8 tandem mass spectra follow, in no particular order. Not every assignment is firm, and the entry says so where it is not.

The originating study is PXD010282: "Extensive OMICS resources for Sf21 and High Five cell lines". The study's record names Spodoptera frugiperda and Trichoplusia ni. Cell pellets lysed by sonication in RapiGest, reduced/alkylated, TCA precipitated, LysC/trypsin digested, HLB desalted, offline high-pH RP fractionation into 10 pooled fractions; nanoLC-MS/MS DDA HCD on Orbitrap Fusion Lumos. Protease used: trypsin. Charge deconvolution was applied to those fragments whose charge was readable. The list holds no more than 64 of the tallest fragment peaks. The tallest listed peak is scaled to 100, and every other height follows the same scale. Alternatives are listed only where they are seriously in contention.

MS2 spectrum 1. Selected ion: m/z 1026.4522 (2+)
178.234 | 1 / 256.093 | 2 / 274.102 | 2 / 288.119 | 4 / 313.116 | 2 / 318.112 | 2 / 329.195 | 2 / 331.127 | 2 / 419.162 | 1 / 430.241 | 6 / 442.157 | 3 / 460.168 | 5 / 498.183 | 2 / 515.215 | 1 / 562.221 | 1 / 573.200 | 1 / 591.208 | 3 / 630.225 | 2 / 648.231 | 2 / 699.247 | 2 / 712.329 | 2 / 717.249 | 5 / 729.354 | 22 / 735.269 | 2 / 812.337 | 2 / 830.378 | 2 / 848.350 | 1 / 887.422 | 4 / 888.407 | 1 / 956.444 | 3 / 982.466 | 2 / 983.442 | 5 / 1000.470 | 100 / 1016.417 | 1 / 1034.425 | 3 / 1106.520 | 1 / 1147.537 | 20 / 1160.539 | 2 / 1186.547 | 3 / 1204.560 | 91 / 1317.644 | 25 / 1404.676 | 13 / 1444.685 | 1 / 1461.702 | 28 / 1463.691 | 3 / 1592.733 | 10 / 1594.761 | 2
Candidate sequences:
1. GDTGEMGSIGFP[Oxidation]GTP[Oxidation]GETGPR	fair, 75%
Neutral mass: 2050.890 Da
What each peak is:
178.234 | 1 <unassigned> / 256.093 | 2 <b3-H2O> / 274.102 | 2 <b3> / 288.119 | 4 <internal-TGE> / 313.116 | 2 <b4-H2O> / 318.112 | 2 <internal-GEM> / 329.195 | 2 <y3> / 331.127 | 2 <b4> / 419.162 | 1 <internal-TGEM> / 430.241 | 6 <y4> / 442.157 | 3 <b5-H2O> / 460.168 | 5 <b5> / 498.183 | 2 <unassigned> / 515.215 | 1 <unassigned> / 562.221 | 1 <unassigned> / 573.200 | 1 <b6-H2O> / 591.208 | 3 <b6> / 630.225 | 2 <b7-H2O> / 648.231 | 2 <b7> / 699.247 | 2 <unassigned> / 712.329 | 2 <y7-NH3> / 717.249 | 5 <b8-H2O> / 729.354 | 22 <y7> / 735.269 | 2 <b8> / 812.337 | 2 <unassigned> / 830.378 | 2 <unassigned> / 848.350 | 1 <b9> / 887.422 | 4 <y9> / 888.407 | 1 <unassigned> / 956.444 | 3 <unassigned> / 982.466 | 2 <y10-H2O> / 983.442 | 5 <y10-NH3> / 1000.470 | 100 <y10> / 1016.417 | 1 <unassigned> / 1034.425 | 3 <b11-H2O> / 1106.520 | 1 <unassigned> / 1147.537 | 20 <y11> / 1160.539 | 2 <unassigned> / 1186.547 | 3 <y12-H2O> / 1204.560 | 91 <y12> / 1317.644 | 25 <y13> / 1404.676 | 13 <y14> / 1444.685 | 1 <y15-NH3> / 1461.702 | 28 <y15> / 1463.691 | 3 <unassigned> / 1592.733 | 10 <y16> / 1594.761 | 2 <unassigned>

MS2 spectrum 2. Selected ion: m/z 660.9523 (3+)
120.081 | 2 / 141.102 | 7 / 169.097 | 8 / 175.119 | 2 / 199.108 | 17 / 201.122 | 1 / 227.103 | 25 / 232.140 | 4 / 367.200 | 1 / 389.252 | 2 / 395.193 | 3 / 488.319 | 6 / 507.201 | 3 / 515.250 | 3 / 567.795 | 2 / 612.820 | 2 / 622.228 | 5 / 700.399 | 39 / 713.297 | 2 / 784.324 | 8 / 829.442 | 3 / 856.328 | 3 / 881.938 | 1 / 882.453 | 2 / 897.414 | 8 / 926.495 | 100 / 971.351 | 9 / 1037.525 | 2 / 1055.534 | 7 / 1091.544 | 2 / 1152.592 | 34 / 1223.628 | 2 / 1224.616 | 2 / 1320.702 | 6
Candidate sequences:
1. LSHEDMALIDSFDC[Carbamidomethyl]N[Deamidated]GR	good, 90%
Calculated monoisotopic mass: 1979.8353 Da
Error: -0.1 ppm
Matched intensity: 15%
Source protein: Alcohol dehydrogenase [NADP(+)]-like isoform X1 (LOC113492328, A0A7E5VBD0)
Protein's organism: Trichoplusia ni
Neutral mass: 1979.835 Da
What each peak is:
120.081 | 2 <immonium F> / 141.102 | 7 <unassigned> / 169.097 | 8 <unassigned> / 175.119 | 2 <y1> / 199.108 | 17 <unassigned> / 201.122 | 1 <b2> / 227.103 | 25 <unassigned> / 232.140 | 4 <y2> / 367.200 | 1 <unassigned> / 389.252 | 2 <unassigned> / 395.193 | 3 <unassigned> / 488.319 | 6 <unassigned> / 507.201 | 3 <y4> / 515.250 | 3 <unassigned> / 567.795 | 2 <unassigned> / 612.820 | 2 <unassigned> / 622.228 | 5 <y5> / 700.399 | 39 <unassigned> / 713.297 | 2 <b6> / 784.324 | 8 <b7> / 829.442 | 3 <unassigned> / 856.328 | 3 <y7> / 881.938 | 1 <unassigned> / 882.453 | 2 <unassigned> / 897.414 | 8 <b8> / 926.495 | 100 <unassigned> / 971.351 | 9 <y8> / 1037.525 | 2 <unassigned> / 1055.534 | 7 <unassigned> / 1091.544 | 2 <unassigned> / 1152.592 | 34 <unassigned> / 1223.628 | 2 <unassigned> / 1224.616 | 2 <unassigned> / 1320.702 | 6 <unassigned>

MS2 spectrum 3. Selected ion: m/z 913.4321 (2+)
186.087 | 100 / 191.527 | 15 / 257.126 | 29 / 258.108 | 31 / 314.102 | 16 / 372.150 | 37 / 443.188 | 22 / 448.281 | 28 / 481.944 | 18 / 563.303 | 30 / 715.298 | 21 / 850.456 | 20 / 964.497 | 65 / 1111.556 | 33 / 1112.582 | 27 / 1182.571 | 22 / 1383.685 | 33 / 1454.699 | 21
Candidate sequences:
1. [Carbamyl]-AAADASNAFNSTVDSTLK	good, 90%
Calculated monoisotopic mass: 1824.8490 Da
Error: +0.4 ppm
Matched intensity: 83%
Source protein: Perilipin-4-like isoform X1 (LOC113502218, A0A7E5WFK9)
Protein's organism: Trichoplusia ni
Neutral mass: 1824.850 Da
What each peak is:
186.087 | 100 <b2> / 191.527 | 15 <unassigned> / 257.126 | 29 <b3> / 258.108 | 31 <internal-AAD> / 314.102 | 16 <unassigned> / 372.150 | 37 <b4> / 443.188 | 22 <b5> / 448.281 | 28 <y4> / 481.944 | 18 <unassigned> / 563.303 | 30 <y5> / 715.298 | 21 <b8> / 850.456 | 20 <y8> / 964.497 | 65 <y9> / 1111.556 | 33 <y10> / 1112.582 | 27 <unassigned> / 1182.571 | 22 <unassigned> / 1383.685 | 33 <y13> / 1454.699 | 21 <y14>

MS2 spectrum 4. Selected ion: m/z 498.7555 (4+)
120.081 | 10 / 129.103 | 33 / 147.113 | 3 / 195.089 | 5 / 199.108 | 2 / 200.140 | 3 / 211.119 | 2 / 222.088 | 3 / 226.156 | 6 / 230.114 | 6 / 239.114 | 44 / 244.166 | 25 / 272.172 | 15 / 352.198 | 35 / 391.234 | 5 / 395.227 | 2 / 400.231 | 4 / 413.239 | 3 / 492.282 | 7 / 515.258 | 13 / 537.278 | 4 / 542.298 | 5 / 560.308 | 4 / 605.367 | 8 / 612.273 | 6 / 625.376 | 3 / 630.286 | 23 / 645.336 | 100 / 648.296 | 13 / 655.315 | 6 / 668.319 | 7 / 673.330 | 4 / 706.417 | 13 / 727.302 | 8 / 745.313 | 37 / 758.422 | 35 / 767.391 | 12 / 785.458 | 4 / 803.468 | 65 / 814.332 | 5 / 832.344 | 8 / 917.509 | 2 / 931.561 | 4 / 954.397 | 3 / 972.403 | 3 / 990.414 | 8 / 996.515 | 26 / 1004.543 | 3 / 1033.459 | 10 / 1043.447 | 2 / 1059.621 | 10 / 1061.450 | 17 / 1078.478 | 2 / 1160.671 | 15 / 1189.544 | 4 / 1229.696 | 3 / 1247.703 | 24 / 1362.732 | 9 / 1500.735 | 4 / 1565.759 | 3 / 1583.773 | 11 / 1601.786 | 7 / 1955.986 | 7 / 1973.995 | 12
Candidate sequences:
1. RKDDDN[Deamidated]STGAKPTLTFPK	firm, 99%
Calculated monoisotopic mass: 1990.9960 Da
Error: -1.5 ppm
Matched intensity: 55%
Source protein: Vesicle-associated membrane protein/synaptobrevin-binding protein isoform X1 (LOC113494037, A0A7E5VI16)
Protein's organism: Trichoplusia ni
Neutral mass: 1990.993 Da
What each peak is:
120.081 | 10 <immonium F> / 129.103 | 33 <y1-H2O> / 147.113 | 3 <y1> / 195.089 | 5 <unassigned> / 199.108 | 2 <internal-PT> / 200.140 | 3 <internal-AK> / 211.119 | 2 <unassigned> / 222.088 | 3 <unassigned> / 226.156 | 6 <y2-H2O> / 230.114 | 6 <internal-TGA> / 239.114 | 44 <unassigned> / 244.166 | 25 <y2> / 272.172 | 15 <unassigned> / 352.198 | 35 <unassigned> / 391.234 | 5 <y3> / 395.227 | 2 <unassigned> / 400.231 | 4 <b3> / 413.239 | 3 <internal-PTLT> / 492.282 | 7 <y4> / 515.258 | 13 <b4> / 537.278 | 4 <unassigned> / 542.298 | 5 <unassigned> / 560.308 | 4 <internal-PTLTF> / 605.367 | 8 <y5> / 612.273 | 6 <b5-H2O> / 625.376 | 3 <unassigned> / 630.286 | 23 <b5> / 645.336 | 100 <unassigned> / 648.296 | 13 <unassigned> / 655.315 | 6 <unassigned> / 668.319 | 7 <unassigned> / 673.330 | 4 <unassigned> / 706.417 | 13 <y6> / 727.302 | 8 <b6-H2O> / 745.313 | 37 <b6> / 758.422 | 35 <unassigned> / 767.391 | 12 <unassigned> / 785.458 | 4 <y7-H2O> / 803.468 | 65 <y7> / 814.332 | 5 <b7-H2O> / 832.344 | 8 <b7> / 917.509 | 2 <unassigned> / 931.561 | 4 <y8> / 954.397 | 3 <unassigned> / 972.403 | 3 <b9-H2O> / 990.414 | 8 <b9> / 996.515 | 26 <unassigned> / 1004.543 | 3 <unassigned> / 1033.459 | 10 <a10> / 1043.447 | 2 <b10-H2O> / 1059.621 | 10 <y10> / 1061.450 | 17 <b10> / 1078.478 | 2 <unassigned> / 1160.671 | 15 <y11> / 1189.544 | 4 <b11> / 1229.696 | 3 <y12-H2O> / 1247.703 | 24 <y12> / 1362.732 | 9 <y13> / 1500.735 | 4 <b14> / 1565.759 | 3 <unassigned> / 1583.773 | 11 <b15-H2O> / 1601.786 | 7 <b15> / 1955.986 | 7 <unassigned> / 1973.995 | 12 <unassigned>

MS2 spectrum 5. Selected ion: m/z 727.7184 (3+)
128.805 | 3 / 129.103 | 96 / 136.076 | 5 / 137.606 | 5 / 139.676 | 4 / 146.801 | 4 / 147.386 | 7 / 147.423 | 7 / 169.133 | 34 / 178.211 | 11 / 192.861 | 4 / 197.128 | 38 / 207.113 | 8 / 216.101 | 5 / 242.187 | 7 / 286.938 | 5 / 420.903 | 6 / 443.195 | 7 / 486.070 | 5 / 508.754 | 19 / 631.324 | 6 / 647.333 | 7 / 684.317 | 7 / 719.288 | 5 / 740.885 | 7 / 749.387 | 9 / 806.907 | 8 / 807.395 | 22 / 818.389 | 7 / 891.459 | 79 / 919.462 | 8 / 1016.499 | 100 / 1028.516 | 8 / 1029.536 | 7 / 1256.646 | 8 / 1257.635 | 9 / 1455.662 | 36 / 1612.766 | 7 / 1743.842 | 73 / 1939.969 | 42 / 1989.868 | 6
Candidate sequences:
1. IKPVMN[Deamidated]QIEVHPYLNQEK	fair, 80%
Neutral mass: 2180.133 Da
What each peak is:
128.805 | 3 <unassigned> / 129.103 | 96 <y1-H2O> / 136.076 | 5 <immonium Y> / 137.606 | 5 <unassigned> / 139.676 | 4 <unassigned> / 146.801 | 4 <unassigned> / 147.386 | 7 <unassigned> / 147.423 | 7 <unassigned> / 169.133 | 34 <unassigned> / 178.211 | 11 <unassigned> / 192.861 | 4 <unassigned> / 197.128 | 38 <unassigned> / 207.113 | 8 <unassigned> / 216.101 | 5 <unassigned> / 242.187 | 7 <b2> / 286.938 | 5 <unassigned> / 420.903 | 6 <unassigned> / 443.195 | 7 <internal-PVMN[Deamidated]> / 486.070 | 5 <unassigned> / 508.754 | 19 <unassigned> / 631.324 | 6 <unassigned> / 647.333 | 7 <unassigned> / 684.317 | 7 <unassigned> / 719.288 | 5 <unassigned> / 740.885 | 7 <y12-NH3++> / 749.387 | 9 <y12++> / 806.907 | 8 <y13++> / 807.395 | 22 <unassigned> / 818.389 | 7 <unassigned> / 891.459 | 79 <y7> / 919.462 | 8 <unassigned> / 1016.499 | 100 <unassigned> / 1028.516 | 8 <y8> / 1029.536 | 7 <unassigned> / 1256.646 | 8 <y10> / 1257.635 | 9 <unassigned> / 1455.662 | 36 <unassigned> / 1612.766 | 7 <unassigned> / 1743.842 | 73 <y14> / 1939.969 | 42 <y16> / 1989.868 | 6 <unassigned>

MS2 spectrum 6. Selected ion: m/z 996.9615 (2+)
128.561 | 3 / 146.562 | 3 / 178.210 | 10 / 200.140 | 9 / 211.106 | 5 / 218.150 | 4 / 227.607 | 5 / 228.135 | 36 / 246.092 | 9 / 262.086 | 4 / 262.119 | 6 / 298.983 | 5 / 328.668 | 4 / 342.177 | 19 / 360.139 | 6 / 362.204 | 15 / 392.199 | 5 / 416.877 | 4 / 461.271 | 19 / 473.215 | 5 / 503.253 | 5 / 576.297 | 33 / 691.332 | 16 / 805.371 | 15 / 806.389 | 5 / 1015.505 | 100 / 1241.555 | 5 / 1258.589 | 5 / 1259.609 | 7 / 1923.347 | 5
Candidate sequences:
1. NLNMNFNEPLNN[Deamidated]DVGSAK as its M+1 isotope	good, 85%
Calculated monoisotopic mass: 1990.9055 Da
Matched intensity: 81%
Source protein: Uncharacterized protein LOC113494601 isoform X1 (LOC113494601, A0A7E5VKL8)
Protein's organism: Trichoplusia ni
Neutral mass: 1991.908 Da (M+1 peak)
What each peak is:
128.561 | 3 <unassigned> / 146.562 | 3 <unassigned> / 178.210 | 10 <unassigned> / 200.140 | 9 <a2> / 211.106 | 5 <b2-NH3> / 218.150 | 4 <y2> / 227.607 | 5 <unassigned> / 228.135 | 36 <b2> / 246.092 | 9 <internal-NM> / 262.086 | 4 <unassigned> / 262.119 | 6 <internal-NF> / 298.983 | 5 <unassigned> / 328.668 | 4 <unassigned> / 342.177 | 19 <b3> / 360.139 | 6 <unassigned> / 362.204 | 15 <y4> / 392.199 | 5 <unassigned> / 416.877 | 4 <unassigned> / 461.271 | 19 <y5> / 473.215 | 5 <b4> / 503.253 | 5 <unassigned> / 576.297 | 33 <y6> / 691.332 | 16 <y7> / 805.371 | 15 <y8> / 806.389 | 5 <unassigned> / 1015.505 | 100 <y10> / 1241.555 | 5 <y12-NH3> / 1258.589 | 5 <y12> / 1259.609 | 7 <unassigned> / 1923.347 | 5 <unassigned>

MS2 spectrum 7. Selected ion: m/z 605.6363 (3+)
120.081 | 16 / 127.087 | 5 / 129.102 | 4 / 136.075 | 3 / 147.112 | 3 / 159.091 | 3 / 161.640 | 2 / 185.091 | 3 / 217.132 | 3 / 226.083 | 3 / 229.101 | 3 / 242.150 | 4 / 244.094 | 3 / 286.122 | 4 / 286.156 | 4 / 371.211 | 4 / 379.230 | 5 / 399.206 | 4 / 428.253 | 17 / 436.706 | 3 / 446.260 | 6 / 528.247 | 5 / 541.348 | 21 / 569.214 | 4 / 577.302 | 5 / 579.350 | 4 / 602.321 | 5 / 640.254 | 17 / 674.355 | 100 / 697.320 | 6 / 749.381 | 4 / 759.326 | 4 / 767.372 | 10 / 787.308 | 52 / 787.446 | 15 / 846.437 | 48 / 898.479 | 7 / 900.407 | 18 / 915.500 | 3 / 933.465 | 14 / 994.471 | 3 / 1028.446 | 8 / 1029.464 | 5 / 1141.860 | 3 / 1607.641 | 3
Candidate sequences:
1. MN[Deamidated]HNAAFLQLPMGLEK	tentative, 50%
2. MNHN[Deamidated]AAFLQLPMGLEK	tentative, 45%
Positional isomers that this scan does not fully resolve.
Source protein: Elongation factor G, mitochondrial (LOC113501033, A0A7E5WAX9)
Protein's organism: Trichoplusia ni
Neutral mass: 1813.887 Da
What each peak is (first sequence):
120.081 | 16 <immonium F> / 127.087 | 5 <unassigned> / 129.102 | 4 <y1-H2O> / 136.075 | 3 <unassigned> / 147.112 | 3 <y1> / 159.091 | 3 <unassigned> / 161.640 | 2 <unassigned> / 185.091 | 3 <unassigned> / 217.132 | 3 <unassigned> / 226.083 | 3 <unassigned> / 229.101 | 3 <internal-PM> / 242.150 | 4 <internal-LQ> / 244.094 | 3 <unassigned> / 286.122 | 4 <internal-PMG> / 286.156 | 4 <unassigned> / 371.211 | 4 <unassigned> / 379.230 | 5 <unassigned> / 399.206 | 4 <internal-LPMG> / 428.253 | 17 <y4-H2O> / 436.706 | 3 <unassigned> / 446.260 | 6 <y4> / 528.247 | 5 <internal-PMGLE> / 541.348 | 21 <unassigned> / 569.214 | 4 <b5> / 577.302 | 5 <y5> / 579.350 | 4 <unassigned> / 602.321 | 5 <unassigned> / 640.254 | 17 <b6> / 674.355 | 100 <y6> / 697.320 | 6 <unassigned> / 749.381 | 4 <unassigned> / 759.326 | 4 <a7> / 767.372 | 10 <unassigned> / 787.308 | 52 <b7> / 787.446 | 15 <y7> / 846.437 | 48 <unassigned> / 898.479 | 7 <y8-NH3> / 900.407 | 18 <b8> / 915.500 | 3 <y8> / 933.465 | 14 <unassigned> / 994.471 | 3 <unassigned> / 1028.446 | 8 <b9> / 1029.464 | 5 <unassigned> / 1141.860 | 3 <unassigned> / 1607.641 | 3 <unassigned>

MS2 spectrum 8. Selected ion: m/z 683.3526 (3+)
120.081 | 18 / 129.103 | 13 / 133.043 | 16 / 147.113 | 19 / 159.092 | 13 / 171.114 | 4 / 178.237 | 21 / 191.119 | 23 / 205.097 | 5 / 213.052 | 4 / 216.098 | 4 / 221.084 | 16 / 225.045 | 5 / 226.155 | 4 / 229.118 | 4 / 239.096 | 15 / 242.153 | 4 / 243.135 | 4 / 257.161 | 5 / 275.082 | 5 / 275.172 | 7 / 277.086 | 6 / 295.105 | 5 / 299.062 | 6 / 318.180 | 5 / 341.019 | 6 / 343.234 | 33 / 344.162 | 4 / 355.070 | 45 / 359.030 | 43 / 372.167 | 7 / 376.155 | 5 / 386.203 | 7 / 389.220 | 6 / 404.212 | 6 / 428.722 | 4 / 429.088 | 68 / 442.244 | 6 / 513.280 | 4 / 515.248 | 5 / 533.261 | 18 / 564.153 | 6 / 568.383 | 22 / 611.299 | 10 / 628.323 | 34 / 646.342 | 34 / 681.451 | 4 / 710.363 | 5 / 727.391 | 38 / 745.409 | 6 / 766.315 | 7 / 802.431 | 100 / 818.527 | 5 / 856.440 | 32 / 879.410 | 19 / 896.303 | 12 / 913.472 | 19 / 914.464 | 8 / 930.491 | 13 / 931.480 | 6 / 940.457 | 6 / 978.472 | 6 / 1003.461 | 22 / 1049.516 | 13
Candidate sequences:
1. KQNAWVEM[Oxidation]LQGVLEEQK as its M+2 isotope	firm, 99%
Calculated monoisotopic mass: 2045.0252 Da
Matched intensity: 51%
Source protein: Cell growth-regulating nucleolar protein (LOC113495297, A0A7E5VN62)
Protein's organism: Trichoplusia ni
Neutral mass: 2047.036 Da (M+2 peak)
What each peak is:
120.081 | 18 <b2-H2O++> / 129.103 | 13 <y1-H2O> / 133.043 | 16 <unassigned> / 147.113 | 19 <y1> / 159.092 | 13 <immonium W> / 171.114 | 4 <unassigned> / 178.237 | 21 <unassigned> / 191.119 | 23 <unassigned> / 205.097 | 5 <unassigned> / 213.052 | 4 <unassigned> / 216.098 | 4 <unassigned> / 221.084 | 16 <unassigned> / 225.045 | 5 <unassigned> / 226.155 | 4 <unassigned> / 229.118 | 4 <internal-VE> / 239.096 | 15 <unassigned> / 242.153 | 4 <internal-LQ> / 243.135 | 4 <internal-LE> / 257.161 | 5 <b2> / 275.082 | 5 <unassigned> / 275.172 | 7 <y2> / 277.086 | 6 <internal-EM[Oxidation]> / 295.105 | 5 <unassigned> / 299.062 | 6 <unassigned> / 318.180 | 5 <unassigned> / 341.019 | 6 <unassigned> / 343.234 | 33 <unassigned> / 344.162 | 4 <unassigned> / 355.070 | 45 <unassigned> / 359.030 | 43 <unassigned> / 372.167 | 7 <internal-NAW> / 376.155 | 5 <internal-VEM[Oxidation]> / 386.203 | 7 <y3-H2O> / 389.220 | 6 <unassigned> / 404.212 | 6 <y3> / 428.722 | 4 <b7++> / 429.088 | 68 <unassigned> / 442.244 | 6 <b4> / 513.280 | 4 <y9-H2O++> / 515.248 | 5 <y4-H2O> / 533.261 | 18 <y4> / 564.153 | 6 <unassigned> / 568.383 | 22 <unassigned> / 611.299 | 10 <b5-NH3> / 628.323 | 34 <b5> / 646.342 | 34 <y5> / 681.451 | 4 <unassigned> / 710.363 | 5 <b6-NH3> / 727.391 | 38 <b6> / 745.409 | 6 <y6> / 766.315 | 7 <unassigned> / 802.431 | 100 <y7> / 818.527 | 5 <unassigned> / 856.440 | 32 <b7> / 879.410 | 19 <unassigned> / 896.303 | 12 <unassigned> / 913.472 | 19 <y8-NH3> / 914.464 | 8 <unassigned> / 930.491 | 13 <y8> / 931.480 | 6 <unassigned> / 940.457 | 6 <unassigned> / 978.472 | 6 <unassigned> / 1003.461 | 22 <b8> / 1049.516 | 13 <unassigned>